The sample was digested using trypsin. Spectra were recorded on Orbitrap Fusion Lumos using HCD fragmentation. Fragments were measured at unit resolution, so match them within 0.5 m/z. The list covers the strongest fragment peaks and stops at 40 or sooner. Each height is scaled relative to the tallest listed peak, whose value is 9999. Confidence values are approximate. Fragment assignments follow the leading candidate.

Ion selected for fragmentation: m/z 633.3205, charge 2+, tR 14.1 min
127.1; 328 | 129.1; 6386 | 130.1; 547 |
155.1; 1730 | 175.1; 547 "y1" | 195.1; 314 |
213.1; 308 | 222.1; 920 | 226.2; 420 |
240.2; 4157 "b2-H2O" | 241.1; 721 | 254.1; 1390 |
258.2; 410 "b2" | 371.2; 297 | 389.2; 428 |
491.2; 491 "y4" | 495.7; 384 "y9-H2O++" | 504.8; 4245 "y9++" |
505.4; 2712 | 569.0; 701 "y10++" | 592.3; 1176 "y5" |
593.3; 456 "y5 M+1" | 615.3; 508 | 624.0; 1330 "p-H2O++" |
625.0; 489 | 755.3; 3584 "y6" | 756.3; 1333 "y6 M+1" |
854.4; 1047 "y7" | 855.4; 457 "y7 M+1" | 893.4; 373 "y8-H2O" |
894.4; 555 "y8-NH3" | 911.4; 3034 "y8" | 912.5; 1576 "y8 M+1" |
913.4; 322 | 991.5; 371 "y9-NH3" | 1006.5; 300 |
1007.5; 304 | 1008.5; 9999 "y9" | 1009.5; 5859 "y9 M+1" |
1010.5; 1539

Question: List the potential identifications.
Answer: EKPGVYTNVCR
Conf.: almost certain
Could also be: none